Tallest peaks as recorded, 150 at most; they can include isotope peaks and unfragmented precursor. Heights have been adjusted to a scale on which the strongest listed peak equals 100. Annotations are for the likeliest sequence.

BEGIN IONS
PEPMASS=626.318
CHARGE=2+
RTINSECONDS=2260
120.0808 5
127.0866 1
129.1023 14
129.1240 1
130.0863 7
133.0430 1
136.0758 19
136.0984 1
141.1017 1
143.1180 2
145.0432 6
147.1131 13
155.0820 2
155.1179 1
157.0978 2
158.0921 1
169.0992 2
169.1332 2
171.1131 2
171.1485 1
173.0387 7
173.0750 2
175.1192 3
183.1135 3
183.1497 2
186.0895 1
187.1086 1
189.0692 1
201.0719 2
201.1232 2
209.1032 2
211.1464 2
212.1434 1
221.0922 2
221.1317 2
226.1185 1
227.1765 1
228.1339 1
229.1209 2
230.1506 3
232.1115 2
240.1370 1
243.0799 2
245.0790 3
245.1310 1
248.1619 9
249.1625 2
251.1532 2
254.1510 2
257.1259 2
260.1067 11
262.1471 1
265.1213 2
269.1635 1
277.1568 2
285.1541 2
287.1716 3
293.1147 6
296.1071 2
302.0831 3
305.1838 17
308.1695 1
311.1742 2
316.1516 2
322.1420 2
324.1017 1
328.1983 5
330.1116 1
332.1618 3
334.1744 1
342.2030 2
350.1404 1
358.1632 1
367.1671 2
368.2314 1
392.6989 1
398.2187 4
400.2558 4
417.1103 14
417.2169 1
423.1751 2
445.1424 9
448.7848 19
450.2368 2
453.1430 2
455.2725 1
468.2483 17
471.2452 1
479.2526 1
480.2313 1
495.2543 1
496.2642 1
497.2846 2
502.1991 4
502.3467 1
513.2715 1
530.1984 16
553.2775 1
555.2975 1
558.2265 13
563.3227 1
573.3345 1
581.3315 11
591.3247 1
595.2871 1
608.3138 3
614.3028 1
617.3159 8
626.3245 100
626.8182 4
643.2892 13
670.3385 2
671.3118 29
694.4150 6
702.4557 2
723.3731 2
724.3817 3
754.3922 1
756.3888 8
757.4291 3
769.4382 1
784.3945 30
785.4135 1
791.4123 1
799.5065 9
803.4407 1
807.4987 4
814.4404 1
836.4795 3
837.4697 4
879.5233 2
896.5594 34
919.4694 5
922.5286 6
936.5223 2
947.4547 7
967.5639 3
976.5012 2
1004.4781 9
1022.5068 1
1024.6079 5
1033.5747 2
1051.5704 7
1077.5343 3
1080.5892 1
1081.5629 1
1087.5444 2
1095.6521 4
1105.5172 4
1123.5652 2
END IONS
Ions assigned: no assignments
Ranking: not identified

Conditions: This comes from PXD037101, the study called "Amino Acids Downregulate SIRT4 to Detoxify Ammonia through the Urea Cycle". Sample origin: Mus musculus. Recorded for this sample: material: liver; extract: carbamyl-lysine peptide immunoenrichment. Protease: trypsin. The measurements used Orbitrap Fusion Lumos as the mass spectrometer and HCD for fragmentation.